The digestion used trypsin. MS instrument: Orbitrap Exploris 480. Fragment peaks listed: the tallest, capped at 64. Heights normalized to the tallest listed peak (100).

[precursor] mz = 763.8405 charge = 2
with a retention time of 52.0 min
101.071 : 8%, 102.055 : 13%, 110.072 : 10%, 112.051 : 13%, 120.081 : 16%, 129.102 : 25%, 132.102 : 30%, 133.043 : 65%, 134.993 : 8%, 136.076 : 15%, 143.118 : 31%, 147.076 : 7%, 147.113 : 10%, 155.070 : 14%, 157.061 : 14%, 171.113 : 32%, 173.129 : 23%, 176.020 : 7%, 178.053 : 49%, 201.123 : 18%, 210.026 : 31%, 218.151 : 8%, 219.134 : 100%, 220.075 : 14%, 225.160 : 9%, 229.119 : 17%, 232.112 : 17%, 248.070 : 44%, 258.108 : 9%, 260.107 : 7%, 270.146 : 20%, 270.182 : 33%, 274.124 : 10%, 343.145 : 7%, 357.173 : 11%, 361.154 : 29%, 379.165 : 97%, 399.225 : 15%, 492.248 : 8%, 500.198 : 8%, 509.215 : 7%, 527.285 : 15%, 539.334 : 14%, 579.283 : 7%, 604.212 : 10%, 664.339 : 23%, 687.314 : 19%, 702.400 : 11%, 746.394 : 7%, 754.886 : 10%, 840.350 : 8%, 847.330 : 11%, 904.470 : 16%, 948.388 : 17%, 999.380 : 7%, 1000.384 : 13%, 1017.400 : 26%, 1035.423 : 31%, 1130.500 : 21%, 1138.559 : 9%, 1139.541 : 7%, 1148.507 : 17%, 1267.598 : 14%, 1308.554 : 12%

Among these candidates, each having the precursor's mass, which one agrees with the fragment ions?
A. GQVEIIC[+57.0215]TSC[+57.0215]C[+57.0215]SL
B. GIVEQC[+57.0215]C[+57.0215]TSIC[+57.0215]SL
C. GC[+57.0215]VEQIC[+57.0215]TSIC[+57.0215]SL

Option B. Number of matched b and y ions: 7 for A, 16 for B and 12 for C.

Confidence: 99%
Peak assignments: 132.102 y1; 219.134 y2; 379.165 y3; 492.248 y4; 579.283 y5; 840.350 y7; 1000.384 y8; 171.113 b2; 270.182 b3; 399.225 b4; 527.285 b5; 687.314 b6; 948.388 b8; 1035.423 b9; 1148.507 b10; 1308.554 b11; 201.123 y2-H2O; 361.154 y3-H2O; 1130.500 b10-H2O; 143.118 a2; 220.075 internal-C[+57.0215]S-CO; 229.119 internal-VE; 248.070 internal-C[+57.0215]S; 258.108 internal-EQ; 274.124 internal-IC[+57.0215]; 101.071 imm. Q; 102.055 imm. E; 133.043 imm. C(cam)